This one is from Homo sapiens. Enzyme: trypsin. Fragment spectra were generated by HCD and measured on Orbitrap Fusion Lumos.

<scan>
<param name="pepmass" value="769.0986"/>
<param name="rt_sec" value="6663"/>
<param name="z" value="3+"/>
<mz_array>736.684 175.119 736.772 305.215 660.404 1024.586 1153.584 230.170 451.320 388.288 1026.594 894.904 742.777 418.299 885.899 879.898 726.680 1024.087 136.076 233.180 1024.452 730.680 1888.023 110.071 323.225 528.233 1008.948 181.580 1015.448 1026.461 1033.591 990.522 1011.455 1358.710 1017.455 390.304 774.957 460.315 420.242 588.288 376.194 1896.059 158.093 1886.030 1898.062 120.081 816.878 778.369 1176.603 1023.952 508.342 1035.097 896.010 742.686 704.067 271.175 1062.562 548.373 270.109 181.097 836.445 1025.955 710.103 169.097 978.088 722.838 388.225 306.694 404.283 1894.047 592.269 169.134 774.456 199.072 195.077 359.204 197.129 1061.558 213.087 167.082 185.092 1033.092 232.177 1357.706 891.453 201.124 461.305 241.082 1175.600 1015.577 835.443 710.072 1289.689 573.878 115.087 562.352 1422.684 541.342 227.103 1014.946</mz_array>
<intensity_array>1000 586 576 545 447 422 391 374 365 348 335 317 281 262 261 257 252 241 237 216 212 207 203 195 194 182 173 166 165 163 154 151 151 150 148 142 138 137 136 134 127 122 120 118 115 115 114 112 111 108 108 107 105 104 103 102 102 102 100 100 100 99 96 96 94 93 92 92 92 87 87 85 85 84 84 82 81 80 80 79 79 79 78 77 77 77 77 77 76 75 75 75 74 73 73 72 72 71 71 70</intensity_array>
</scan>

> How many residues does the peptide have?
A total of 15 residues.

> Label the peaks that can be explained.
| m/z | ion |
|---|---|
| 175.119 | y1 |
| 660.404 | y6 |
| 990.522 | y9 |
| 1061.558 | y10 |
| 1175.600 | y11 |
| 418.299 | b1 |
| 158.093 | y1-NH3 |
| 1357.706 | y13-H3PO4 |
| 460.315 | b3-H3PO4^2 |
| 573.878 | b5-H3PO4^2 |
| 774.456 | b9-H3PO4^2 |
| 390.304 | a1 |
| 305.215 | tag ion |
| 774.957 | b9-H3PO4^2+i |
| 1062.562 | y10+i |

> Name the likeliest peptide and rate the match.
[+304.2071]-LK[+304.2071]S[+79.9663]LNANTDITSLAR [0.99]

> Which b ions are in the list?
b1.

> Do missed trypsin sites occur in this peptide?
1 altogether: after K2.

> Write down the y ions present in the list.
y1, y6, y9, y10 and y11.

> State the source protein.
Kinesin-associated protein 3 (KIFAP3, Q92845), residues 58 to 72.